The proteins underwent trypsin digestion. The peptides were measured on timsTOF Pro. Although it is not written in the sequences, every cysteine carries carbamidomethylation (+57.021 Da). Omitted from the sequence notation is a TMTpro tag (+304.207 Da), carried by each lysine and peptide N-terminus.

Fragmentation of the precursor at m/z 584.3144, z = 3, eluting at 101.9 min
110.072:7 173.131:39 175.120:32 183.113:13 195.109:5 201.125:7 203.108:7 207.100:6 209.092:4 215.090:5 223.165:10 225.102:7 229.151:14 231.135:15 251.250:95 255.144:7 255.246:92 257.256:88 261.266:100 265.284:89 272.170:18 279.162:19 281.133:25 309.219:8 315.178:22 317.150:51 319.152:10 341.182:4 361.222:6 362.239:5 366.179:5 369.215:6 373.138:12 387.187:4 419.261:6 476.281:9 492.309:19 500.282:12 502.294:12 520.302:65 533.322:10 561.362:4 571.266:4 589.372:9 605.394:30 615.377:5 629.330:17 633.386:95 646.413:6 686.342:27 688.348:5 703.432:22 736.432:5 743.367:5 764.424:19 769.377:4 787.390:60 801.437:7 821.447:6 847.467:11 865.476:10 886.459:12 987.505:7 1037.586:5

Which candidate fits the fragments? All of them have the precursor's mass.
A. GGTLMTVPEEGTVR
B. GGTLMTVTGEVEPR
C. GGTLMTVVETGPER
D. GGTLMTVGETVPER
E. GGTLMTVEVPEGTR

B fits best. b and y ions with a match: 10 for A, 14 for B, 10 for C, 11 for D and 10 for E.

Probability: 0.99
Peak assignments: 175.120 y1, 255.144 y2-17, 272.170 y2, 362.239 b1, 387.187 int VTGE, 419.261 b2, 492.309 a3, 500.282 y4, 502.294 b3-18, 520.302 b3, 605.394 a4, 615.377 b4-18, 629.330 y5, 633.386 b4, 686.342 y6, 736.432 a5, 764.424 b5, 769.377 y7-18, 787.390 y7, 847.467 b6-18, 865.476 b6, 886.459 y8, 987.505 y9